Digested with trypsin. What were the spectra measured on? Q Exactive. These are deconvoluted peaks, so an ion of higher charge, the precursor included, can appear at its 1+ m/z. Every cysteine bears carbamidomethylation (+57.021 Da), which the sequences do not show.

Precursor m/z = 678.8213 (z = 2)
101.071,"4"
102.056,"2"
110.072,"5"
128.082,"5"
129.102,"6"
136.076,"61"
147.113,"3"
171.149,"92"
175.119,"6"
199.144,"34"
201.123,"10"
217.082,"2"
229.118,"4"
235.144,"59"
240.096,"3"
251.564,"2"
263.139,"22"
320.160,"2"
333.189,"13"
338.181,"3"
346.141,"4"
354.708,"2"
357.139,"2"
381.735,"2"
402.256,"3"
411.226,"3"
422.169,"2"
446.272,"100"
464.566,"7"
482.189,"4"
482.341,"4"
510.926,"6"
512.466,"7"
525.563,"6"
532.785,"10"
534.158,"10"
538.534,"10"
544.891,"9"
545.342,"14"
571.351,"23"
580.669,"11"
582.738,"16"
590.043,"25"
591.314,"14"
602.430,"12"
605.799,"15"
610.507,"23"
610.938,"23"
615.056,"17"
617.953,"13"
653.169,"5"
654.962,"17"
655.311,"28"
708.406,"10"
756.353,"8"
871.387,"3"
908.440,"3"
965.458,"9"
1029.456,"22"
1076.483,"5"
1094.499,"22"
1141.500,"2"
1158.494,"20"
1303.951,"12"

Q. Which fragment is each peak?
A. 147.113 is y1 +K, 411.226 is y3 +TY, 655.311 is y5 +PM(ox), 756.353 is y6 +T, 871.387 is y7 +D, 1029.456 is y9 +GT, 1158.494 is y10 +E, 199.144 is b2 +VV, 129.102 is y1-H2O, 591.314 is y5-CH4SO, 908.440 is y8-CH4SO, 965.458 is y9-CH4SO, 1094.499 is y10-CH4SO, 171.149 is a2, 346.141 is internal TPM(ox), 102.056 is immonium E, 136.076 is immonium Y

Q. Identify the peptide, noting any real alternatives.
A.
#1 VVEGTDTPM(ox)TYK - 99%

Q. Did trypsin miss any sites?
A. No.